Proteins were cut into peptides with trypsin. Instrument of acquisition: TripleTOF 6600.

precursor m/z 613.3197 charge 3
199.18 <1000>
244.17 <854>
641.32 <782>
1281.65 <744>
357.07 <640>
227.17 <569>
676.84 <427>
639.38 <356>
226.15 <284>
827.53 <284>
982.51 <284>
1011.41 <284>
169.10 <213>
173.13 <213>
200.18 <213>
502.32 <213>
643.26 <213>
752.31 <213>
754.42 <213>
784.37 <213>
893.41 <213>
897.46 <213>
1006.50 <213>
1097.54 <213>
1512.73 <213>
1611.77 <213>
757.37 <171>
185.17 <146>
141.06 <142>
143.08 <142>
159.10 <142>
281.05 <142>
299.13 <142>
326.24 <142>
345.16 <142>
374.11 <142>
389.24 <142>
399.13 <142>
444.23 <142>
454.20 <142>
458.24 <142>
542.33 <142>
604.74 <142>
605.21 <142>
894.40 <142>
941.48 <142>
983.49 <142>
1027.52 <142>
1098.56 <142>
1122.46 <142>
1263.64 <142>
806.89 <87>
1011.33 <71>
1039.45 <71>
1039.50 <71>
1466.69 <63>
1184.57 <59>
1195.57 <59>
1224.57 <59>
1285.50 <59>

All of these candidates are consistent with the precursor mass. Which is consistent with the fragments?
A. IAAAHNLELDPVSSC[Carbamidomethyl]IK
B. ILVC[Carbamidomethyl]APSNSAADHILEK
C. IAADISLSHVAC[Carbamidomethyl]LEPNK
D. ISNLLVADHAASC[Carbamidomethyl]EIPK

Select B (ILVC[Carbamidomethyl]APSNSAADHILEK).

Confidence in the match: firm, 99%
Matched peaks: a2 (199.18); b2 (227.17); internal PSN (299.13); b3 (326.24); y3 (389.24); internal LVC[Carbamidomethyl]A (444.23); y4 (502.32); y5 (639.38); y12 2+ (641.32); y13 2+ (676.84); y6 (754.42); y10 (1097.54); y11 (1184.57); y12-H2O (1263.64); y12 (1281.65); y14 (1512.73); y15 (1611.77)